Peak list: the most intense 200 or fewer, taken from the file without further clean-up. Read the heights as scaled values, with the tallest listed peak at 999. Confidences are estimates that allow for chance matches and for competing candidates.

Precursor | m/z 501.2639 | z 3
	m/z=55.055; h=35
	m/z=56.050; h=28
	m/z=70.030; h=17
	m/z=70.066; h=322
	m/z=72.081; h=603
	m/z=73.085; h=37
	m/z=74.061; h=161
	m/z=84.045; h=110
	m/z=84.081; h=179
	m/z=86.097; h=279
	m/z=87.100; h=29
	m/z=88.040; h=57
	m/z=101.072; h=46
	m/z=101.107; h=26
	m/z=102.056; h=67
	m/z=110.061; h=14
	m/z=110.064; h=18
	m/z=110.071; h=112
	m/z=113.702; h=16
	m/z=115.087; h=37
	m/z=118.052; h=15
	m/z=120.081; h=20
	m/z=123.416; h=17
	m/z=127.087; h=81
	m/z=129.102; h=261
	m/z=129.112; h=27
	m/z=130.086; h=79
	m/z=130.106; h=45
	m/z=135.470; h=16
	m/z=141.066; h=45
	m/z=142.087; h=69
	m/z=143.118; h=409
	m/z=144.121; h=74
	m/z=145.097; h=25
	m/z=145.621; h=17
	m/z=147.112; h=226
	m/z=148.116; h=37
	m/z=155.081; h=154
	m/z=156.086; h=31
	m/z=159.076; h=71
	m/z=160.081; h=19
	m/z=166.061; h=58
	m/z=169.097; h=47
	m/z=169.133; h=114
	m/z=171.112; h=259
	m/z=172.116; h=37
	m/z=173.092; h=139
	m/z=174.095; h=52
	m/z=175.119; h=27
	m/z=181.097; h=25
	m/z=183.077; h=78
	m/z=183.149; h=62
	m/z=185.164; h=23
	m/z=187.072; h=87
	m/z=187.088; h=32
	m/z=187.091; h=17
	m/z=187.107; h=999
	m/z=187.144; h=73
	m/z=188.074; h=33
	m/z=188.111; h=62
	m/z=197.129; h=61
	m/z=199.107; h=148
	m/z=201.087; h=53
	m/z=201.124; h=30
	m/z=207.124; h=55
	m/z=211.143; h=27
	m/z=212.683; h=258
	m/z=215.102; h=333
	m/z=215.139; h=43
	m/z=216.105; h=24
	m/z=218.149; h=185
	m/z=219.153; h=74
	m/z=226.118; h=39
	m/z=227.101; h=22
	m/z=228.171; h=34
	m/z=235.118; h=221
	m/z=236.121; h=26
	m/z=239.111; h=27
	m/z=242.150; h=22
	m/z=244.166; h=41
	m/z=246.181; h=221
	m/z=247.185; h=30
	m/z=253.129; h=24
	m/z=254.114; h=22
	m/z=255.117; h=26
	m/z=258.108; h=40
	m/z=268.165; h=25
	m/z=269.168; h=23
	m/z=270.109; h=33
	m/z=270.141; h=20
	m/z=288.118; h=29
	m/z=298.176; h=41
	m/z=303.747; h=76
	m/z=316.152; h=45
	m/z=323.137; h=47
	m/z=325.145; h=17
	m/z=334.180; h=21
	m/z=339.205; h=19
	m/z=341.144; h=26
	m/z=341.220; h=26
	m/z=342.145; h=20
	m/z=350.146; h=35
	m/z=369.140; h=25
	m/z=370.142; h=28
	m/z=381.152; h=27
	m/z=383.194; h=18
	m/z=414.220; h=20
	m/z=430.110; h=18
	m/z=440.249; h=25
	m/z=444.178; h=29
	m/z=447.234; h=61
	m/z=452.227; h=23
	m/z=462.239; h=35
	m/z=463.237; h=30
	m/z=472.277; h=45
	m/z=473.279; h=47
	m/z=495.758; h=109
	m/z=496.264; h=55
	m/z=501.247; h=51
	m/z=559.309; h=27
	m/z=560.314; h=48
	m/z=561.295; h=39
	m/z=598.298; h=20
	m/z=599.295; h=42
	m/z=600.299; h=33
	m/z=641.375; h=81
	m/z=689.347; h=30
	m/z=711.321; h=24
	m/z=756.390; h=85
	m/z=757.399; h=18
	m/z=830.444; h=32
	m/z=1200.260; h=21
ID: DVTPVPHN(deam)GSRPPK
Certainty: very strong
Alternative assignments: n/a
Formula: C65H104N20O21 | Mass error: +0.9 ppm | Matched intensity: 52% | Bond coverage: 9 of 13 | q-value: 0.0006 | Protein match: Small ribosomal subunit protein uS11 (rpsK, A0A3F3H9W2) | Protein positions: 111-124 | Protein's organism: Fructobacillus tropaeoli | Neutral mass: 1500.770 Da
Fragment assignments:
a2 187.107
immonium V 72.081
b2 215.102
immonium P 70.066
y1-H2O 129.102
y3^2 171.112
y1 147.112
int(PH) 235.118
immonium K-NH3 84.081
y1^2 74.061
int(TP) 199.107
int(PV-CO) 169.133
immonium H 110.071
y9^2 495.758
y7 756.390
y6 641.375
y1-NH3 130.086
a2 isotope 188.111
int(PV) 197.129
y8^2 447.234
a1 88.040
y9^2 isotope 496.264
int(PH-CO) 207.124
y1-H2O isotope 130.106
b3 316.152
y2 244.166
int(VTP) 298.176
y1 isotope 148.116
immonium V isotope 73.085
int(PHN(deam)) 350.146
int(VT) 201.124
immonium R 129.112
y3 341.220
int(PH) isotope 236.121
immonium K 101.107
int(TP-H2O) 181.097
b2 isotope 216.105
y7 isotope 757.399

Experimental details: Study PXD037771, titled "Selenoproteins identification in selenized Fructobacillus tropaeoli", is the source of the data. The sample was sourced from Fructobacillus tropaeoli. Recorded for this sample: strain: CRL 2034; material: cell-free extract; medium: MRSf; time: 24 h growth; extract: size-exclusion chromatography selenium peak fraction, trypsin digest. Peptides were produced with trypsin as the protease. Mass spectrometer: Q Exactive HF. Fragmentation method: HCD.